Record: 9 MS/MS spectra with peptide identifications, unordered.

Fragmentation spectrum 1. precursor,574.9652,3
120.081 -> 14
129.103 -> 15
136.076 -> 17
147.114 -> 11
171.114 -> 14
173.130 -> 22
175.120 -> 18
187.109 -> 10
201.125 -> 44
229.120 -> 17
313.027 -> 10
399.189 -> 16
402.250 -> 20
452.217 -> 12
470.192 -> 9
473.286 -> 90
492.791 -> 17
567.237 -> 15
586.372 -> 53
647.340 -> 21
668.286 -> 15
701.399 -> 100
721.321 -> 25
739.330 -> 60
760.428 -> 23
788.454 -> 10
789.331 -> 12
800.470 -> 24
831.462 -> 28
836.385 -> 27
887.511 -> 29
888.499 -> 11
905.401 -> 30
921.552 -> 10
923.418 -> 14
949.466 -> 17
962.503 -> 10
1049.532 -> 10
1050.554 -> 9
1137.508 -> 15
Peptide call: TPPQEDAPSVDIANIR [secure, 99%]
Chemical formula: C73H119N21O27
Source protein: Transketolase (TKT, P29401)
Observed mass: 1721.874 Da
Order not fixed by the main ion series: T1-A7, N14-I15
Fragment ions:
a2: 171.114
y1: 175.120
int. SV: 187.109
int. DI-CO: 201.125
int. DI: 229.120
int. PSVD: 399.189
y3: 402.250
int. PPQE: 452.217
int. PQED: 470.192
y4: 473.286
y5: 586.372
y6: 701.399
b7-H2O: 721.321
b7: 739.330
y7: 800.470
b8: 836.385
b9-H2O: 905.401
b9: 923.418
b11: 1137.508

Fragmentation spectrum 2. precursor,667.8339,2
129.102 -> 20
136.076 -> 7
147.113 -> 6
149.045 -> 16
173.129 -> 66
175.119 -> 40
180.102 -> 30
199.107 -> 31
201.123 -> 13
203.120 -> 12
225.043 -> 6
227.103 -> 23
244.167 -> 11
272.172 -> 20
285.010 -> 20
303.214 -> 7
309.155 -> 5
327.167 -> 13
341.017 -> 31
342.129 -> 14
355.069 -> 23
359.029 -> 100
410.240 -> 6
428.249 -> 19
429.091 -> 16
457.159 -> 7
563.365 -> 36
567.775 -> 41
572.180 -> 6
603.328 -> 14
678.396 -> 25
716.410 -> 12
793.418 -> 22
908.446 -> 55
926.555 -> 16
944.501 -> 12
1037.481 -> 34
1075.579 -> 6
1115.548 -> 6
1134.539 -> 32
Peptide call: SLPEDDDFIKR [secure, 99%]
Chemical formula: C58H91N15O21
Source protein: Coiled-coil domain-containing protein 93 (CCDC93, Q567U6)
Observed mass: 1333.653 Da
Order not fixed by the main ion series: S1-L2, F8-I9
Fragment ions:
a2: 173.129
y1: 175.119
int. PE-CO: 199.107
b2: 201.123
int. PE: 227.103
y2: 303.214
int. PED: 342.129
int. PEDD: 457.159
y4: 563.365
y9^2+: 567.775
int. PEDDD: 572.180
y5: 678.396
y6: 793.418
y7: 908.446
y8: 1037.481
y9: 1134.539

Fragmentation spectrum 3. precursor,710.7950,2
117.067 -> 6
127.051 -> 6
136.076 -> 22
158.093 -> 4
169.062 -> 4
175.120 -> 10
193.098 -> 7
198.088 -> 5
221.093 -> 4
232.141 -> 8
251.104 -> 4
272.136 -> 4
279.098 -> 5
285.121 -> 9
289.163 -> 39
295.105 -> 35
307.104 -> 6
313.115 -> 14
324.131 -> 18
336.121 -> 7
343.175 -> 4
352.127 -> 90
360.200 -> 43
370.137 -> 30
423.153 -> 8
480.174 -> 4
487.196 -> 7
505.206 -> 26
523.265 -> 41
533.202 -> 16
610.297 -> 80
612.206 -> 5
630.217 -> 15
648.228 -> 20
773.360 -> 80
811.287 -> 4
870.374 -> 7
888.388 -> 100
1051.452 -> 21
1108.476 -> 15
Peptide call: (-17.03)-QGGSGYDYSYAGGR [secure, 99%]
Chemical formula: C61H81N17O23
Source protein: Heterogeneous nuclear ribonucleoprotein K (HNRNPK, P61978)
Observed mass: 1419.575 Da
Order not fixed by the main ion series: Q1-G2, G3-S4
Fragment ions:
imm Y: 136.076
y1-NH3: 158.093
b2: 169.062
y1: 175.120
int. GY-CO: 193.098
a3: 198.088
int. GY: 221.093
y2: 232.141
int. YS: 251.104
y3-NH3: 272.136
int. YD: 279.098
a4: 285.121
y3: 289.163
b4-H2O: 295.105
b4: 313.115
int. GYD: 336.121
y4-NH3: 343.175
b5-H2O: 352.127
y4: 360.200
b5: 370.137
int. SGYD: 423.153
a6: 505.206
y5: 523.265
b6: 533.202
y6: 610.297
b7-H2O: 630.217
b7: 648.228
y7: 773.360
b8: 811.287
y8-H2O: 870.374
y8: 888.388
y9: 1051.452
y10: 1108.476

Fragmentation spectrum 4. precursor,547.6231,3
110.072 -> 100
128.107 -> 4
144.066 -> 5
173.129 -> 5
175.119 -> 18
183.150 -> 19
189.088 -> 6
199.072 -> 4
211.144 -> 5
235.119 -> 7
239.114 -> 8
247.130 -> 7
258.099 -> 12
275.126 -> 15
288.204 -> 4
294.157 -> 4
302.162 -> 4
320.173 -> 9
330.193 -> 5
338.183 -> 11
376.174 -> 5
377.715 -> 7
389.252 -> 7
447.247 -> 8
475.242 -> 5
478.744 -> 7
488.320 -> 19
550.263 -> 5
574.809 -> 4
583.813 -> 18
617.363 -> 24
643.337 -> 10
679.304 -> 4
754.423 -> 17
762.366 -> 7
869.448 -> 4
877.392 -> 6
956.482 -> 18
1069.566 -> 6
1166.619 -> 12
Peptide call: VTHHPISDHEVTLR [secure, 99%]
Chemical formula: C71H113N23O22
Observed mass: 1639.847 Da
Order not fixed by the main ion series: V1-H3
Fragment ions:
imm H: 110.072
a2: 173.129
y1: 175.119
int. PI-CO: 183.150
int. PI: 211.144
int. HP: 235.119
int. TH: 239.114
int. HH-CO: 247.130
int. HH: 275.126
y2: 288.204
b3-H2O: 320.173
b3: 338.183
int. THH: 376.174
y6^2+: 377.715
y3: 389.252
a4: 447.247
b4: 475.242
y8^2+: 478.744
y4: 488.320
int. PISDH: 550.263
y10-H2O^2+: 574.809
y10^2+: 583.813
y5: 617.363
y11-H2O^2+: 643.337
int. PISDHE: 679.304
y6: 754.423
y7: 869.448
y8: 956.482
y9: 1069.566
y10: 1166.619

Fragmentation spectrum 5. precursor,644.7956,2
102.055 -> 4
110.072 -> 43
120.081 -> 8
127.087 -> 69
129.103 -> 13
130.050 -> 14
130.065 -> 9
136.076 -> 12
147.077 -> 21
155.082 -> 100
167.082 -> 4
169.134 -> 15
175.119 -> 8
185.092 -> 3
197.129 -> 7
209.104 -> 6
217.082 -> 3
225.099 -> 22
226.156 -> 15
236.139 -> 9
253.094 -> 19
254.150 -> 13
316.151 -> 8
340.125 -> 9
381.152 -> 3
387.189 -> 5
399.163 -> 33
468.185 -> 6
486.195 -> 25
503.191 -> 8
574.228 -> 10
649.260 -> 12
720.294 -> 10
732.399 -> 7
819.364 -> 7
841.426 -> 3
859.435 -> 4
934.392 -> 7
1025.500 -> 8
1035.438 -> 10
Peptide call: GPVTDVAYSHDGA [secure, 99%]
Chemical formula: C55H81N15O21
Source protein: WD repeat-containing protein 1 (WDR1, O75083)
Observed mass: 1287.577 Da
Order not fixed by the main ion series: G1-P2, H10-D11, G12-A13
Fragment ions:
imm H: 110.072
a2: 127.087
imm Y: 136.076
y2: 147.077
b2: 155.082
int. PV-CO: 169.134
int. PV: 197.129
int. TD: 217.082
int. SH: 225.099
a3: 226.156
b3-H2O: 236.139
int. HD: 253.094
b3: 254.150
int. VTD: 316.151
int. SHD: 340.125
y4-H2O: 381.152
int. TDVA: 387.189
y4: 399.163
y5-H2O: 468.185
y5: 486.195
int. YSHD: 503.191
y6: 649.260
y7: 720.294
y8: 819.364
y9: 934.392
y10: 1035.438

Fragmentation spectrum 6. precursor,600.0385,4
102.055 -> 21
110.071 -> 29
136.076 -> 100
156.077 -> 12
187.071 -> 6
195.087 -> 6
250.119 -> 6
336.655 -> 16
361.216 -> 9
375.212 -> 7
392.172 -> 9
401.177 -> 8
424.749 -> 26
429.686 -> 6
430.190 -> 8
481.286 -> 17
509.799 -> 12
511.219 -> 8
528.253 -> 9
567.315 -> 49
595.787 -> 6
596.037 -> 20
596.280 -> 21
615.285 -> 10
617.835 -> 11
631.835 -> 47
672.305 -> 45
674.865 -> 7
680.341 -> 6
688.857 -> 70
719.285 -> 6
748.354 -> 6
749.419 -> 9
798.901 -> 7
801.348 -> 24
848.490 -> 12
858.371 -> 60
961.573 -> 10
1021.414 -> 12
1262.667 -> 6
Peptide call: HGIRWVVIGDENYGEGSSREH [secure, 99%]
Chemical formula: C103H153N33O34
Source protein: Aconitate hydratase, mitochondrial (ACO2, Q99798)
Observed mass: 2396.125 Da
Order not fixed by the main ion series: H1-G2, I3-V6, S18-E20
Fragment ions:
imm E: 102.055
imm H: 110.071
imm Y: 136.076
y1: 156.077
int. GE: 187.071
b2: 195.087
y6^2+: 336.655
b6^2+: 375.212
y7-H2O^2+: 392.172
y7^2+: 401.177
b7^2+: 424.749
y8^2+: 429.686
b8^2+: 481.286
b9^2+: 509.799
y9^2+: 511.219
y4: 528.253
b10^2+: 567.315
precursor-NH3^4+: 595.787
y5: 615.285
b11^2+: 631.835
y6: 672.305
b12-NH3^2+: 680.341
b12^2+: 688.857
b6: 749.419
b14^2+: 798.901
y7: 801.348
b7: 848.490
y8: 858.371
b8: 961.573
b11: 1262.667

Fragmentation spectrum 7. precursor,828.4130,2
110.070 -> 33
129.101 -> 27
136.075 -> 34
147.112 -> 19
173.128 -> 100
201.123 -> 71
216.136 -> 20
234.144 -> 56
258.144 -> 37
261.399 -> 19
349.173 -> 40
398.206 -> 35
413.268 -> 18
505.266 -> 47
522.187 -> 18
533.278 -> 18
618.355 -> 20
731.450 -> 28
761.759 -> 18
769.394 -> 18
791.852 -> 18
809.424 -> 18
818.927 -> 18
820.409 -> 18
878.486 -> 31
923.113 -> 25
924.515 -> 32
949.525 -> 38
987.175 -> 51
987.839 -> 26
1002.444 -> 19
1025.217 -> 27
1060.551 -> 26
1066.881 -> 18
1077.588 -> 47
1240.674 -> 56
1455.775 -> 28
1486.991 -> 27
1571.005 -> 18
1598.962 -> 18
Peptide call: SLGSAYQAM(+15.99)ILGVDSK [probable, 90%]
Chemical formula: C71H118N18O25S
Source protein: Apolipoprotein B-100 (APOB, P04114)
Observed mass: 1654.811 Da
Order not fixed by the main ion series: S1-L2, S4-L11, G12-V13
Fragment ions:
y1-H2O: 129.101
imm Y: 136.075
y1: 147.112
a2: 173.128
b2: 201.123
y2-H2O: 216.136
y2: 234.144
b3: 258.144
y3: 349.173
b5-H2O: 398.206
y5: 505.266

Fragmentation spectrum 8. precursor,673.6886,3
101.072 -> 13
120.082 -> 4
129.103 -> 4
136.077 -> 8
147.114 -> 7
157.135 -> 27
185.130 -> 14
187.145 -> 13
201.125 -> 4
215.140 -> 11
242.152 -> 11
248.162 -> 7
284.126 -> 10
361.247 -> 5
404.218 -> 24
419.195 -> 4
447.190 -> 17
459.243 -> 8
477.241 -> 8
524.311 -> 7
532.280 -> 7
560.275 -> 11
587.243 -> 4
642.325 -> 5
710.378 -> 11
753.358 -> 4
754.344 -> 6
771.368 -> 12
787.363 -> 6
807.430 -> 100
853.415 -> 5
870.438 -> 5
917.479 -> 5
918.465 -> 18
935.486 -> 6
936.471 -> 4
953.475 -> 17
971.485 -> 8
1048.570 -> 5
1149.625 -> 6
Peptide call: ALGGNTQEVTLQPGEYITK [secure, 99%]
Chemical formula: C88H143N23O31
Source protein: Pancreatic adenocarcinoma up-regulated factor (ZG16B, Q96DA0)
Observed mass: 2018.044 Da
Order not fixed by the main ion series: A1-L2, G4-Q7, G14-E15
Fragment ions:
imm Q: 101.072
y1-H2O: 129.103
imm Y: 136.077
y1: 147.114
a2: 157.135
b2: 185.130
int. TL-CO: 187.145
int. VT: 201.125
int. TL: 215.140
b3: 242.152
y2: 248.162
int. PGE: 284.126
y3: 361.247
y7^2+: 404.218
int. PGEY: 447.190
y8-H2O^2+: 459.243
y4: 524.311
int. PGEYI: 560.275
b7: 642.325
y6: 710.378
b8-H2O: 753.358
b8-NH3: 754.344
b8: 771.368
y7: 807.430
b9-NH3: 853.415
b9: 870.438
y8-H2O: 917.479
y8-NH3: 918.465
y8: 935.486
b10-H2O: 953.475
b10: 971.485
y9: 1048.570
y10: 1149.625

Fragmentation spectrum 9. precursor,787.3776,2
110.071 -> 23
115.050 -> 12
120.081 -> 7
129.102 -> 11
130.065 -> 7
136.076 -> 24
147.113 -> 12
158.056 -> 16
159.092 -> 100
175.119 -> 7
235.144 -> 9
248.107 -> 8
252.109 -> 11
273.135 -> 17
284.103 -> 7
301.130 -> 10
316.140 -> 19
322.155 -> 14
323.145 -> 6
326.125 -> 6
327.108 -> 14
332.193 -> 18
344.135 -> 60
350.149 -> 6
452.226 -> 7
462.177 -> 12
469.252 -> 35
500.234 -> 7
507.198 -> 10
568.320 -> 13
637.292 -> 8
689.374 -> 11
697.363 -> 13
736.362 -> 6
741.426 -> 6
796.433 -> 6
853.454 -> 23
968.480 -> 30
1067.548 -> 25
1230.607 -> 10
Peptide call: (+43.01)-NWYVDGVEVHNAK [secure, 99%]
Chemical formula: C70H100N20O22
Observed mass: 1572.741 Da
Order not fixed by the main ion series: N11-A12
Fragment ions:
imm H: 110.071
y1-H2O: 129.102
imm Y: 136.076
y1: 147.113
b1: 158.056
imm W: 159.092
int. HN: 252.109
a2: 316.140
int. WY-CO: 322.155
int. HNA: 323.145
b2-H2O: 326.125
b2-NH3: 327.108
y3: 332.193
b2: 344.135
int. WY: 350.149
y4-NH3: 452.226
y4: 469.252
b3: 507.198
y5: 568.320
y6: 697.363
y7: 796.433
y8: 853.454
y9: 968.480
y10: 1067.548
y11: 1230.607

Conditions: Sample: Homo sapiens. Dissociation method: HCD.